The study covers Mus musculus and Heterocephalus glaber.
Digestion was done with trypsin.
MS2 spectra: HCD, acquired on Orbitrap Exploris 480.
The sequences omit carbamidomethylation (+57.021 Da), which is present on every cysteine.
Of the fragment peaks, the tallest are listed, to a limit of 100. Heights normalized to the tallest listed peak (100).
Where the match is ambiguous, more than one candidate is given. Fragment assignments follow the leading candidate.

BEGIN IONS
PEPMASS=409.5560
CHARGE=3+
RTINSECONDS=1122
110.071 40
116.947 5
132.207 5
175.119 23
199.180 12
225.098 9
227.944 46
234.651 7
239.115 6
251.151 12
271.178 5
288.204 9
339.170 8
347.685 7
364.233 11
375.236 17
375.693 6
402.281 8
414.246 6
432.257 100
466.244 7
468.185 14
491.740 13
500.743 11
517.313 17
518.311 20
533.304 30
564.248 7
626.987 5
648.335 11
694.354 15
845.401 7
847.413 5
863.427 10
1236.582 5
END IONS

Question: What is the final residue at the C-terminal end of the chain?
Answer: Arginine (R).

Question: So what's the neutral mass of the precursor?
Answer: A neutral mass of 1225.646 Da follows from (m/z − 1.00728) × 3.

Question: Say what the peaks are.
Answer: {"175.12": "y1 +R", "288.20": "y2 +L", "375.24": "y3 +S", "432.26": "y4 +G", "533.30": "y5 +T", "648.34": "y6 +D", "863.43": "y8 +SQ", "500.74": "y9++ +H", "364.23": "b3 +LIH", "694.35": "b6 +SQD", "347.69": "b6++", "271.18": "y2-NH3", "414.25": "y4-H2O", "845.40": "y8-H2O", "491.74": "y9-H2O++", "339.17": "b6-NH3++", "199.18": "a2", "225.10": "int HS", "251.15": "int IH", "466.24": "int IHSQ", "468.19": "int HSQD", "110.07": "imm(H)"}

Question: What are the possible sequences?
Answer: LIHSQDTGSLR
Chance of being right: 99%